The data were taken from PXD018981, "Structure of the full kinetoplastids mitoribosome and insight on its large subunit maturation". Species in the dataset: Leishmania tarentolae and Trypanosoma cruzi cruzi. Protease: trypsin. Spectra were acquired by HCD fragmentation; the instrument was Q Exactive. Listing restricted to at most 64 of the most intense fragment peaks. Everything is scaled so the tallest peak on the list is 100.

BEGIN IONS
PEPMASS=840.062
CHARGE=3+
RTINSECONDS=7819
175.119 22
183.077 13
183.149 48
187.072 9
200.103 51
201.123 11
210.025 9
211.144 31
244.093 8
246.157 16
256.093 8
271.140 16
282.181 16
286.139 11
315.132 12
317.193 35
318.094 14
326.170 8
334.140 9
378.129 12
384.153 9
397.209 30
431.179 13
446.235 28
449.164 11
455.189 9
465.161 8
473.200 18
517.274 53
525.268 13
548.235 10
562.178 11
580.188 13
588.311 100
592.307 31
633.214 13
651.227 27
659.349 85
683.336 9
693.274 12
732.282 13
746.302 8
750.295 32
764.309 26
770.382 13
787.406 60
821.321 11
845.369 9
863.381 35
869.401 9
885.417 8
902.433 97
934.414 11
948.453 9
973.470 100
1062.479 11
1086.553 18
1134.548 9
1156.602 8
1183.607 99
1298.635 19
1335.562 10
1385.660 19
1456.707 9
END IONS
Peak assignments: y1 at 175.12, internal PL-CO at 183.15, internal DA at 187.07, internal AQ at 200.10, b2 at 201.12, internal PL at 211.14, internal DQ at 244.09, y2 at 246.16, internal AQA at 271.14, internal PLA at 282.18, internal DAV at 286.14, internal ADQ at 315.13, y3 at 317.19, internal SDD at 318.09, internal DPL at 326.17, internal FDA at 334.14, internal DDF at 378.13, internal DPLA at 397.21, b4 at 431.18, y4 at 446.24, internal DFDA at 449.16, internal SDDF at 465.16, y5 at 517.27, internal PLADQ at 525.27, y6 at 588.31, y12++ at 592.31, y7 at 659.35, b6 at 693.27, b7-H2O at 746.30, b7 at 764.31, y8-NH3 at 770.38, y8 at 787.41, b8-H2O at 845.37, b8 at 863.38, y9 at 902.43, b9 at 934.41, y10 at 973.47, b10 at 1062.48, y11 at 1086.55, y12 at 1183.61, y13 at 1298.64, b13 at 1335.56, y14 at 1385.66, y15 at 1456.71
Sequence: ISDDFDAVAQASDPLADQAAAEAAR
P(correct): 99%
Modifications: none | Calculated mass: 2517.1619 Da | Bonds covered: 21 of 24 | Taxon: Leishmania tarentolae | Neutral mass: 2517.164 Da | Stretches of unproven order: I1-S2, F5-D6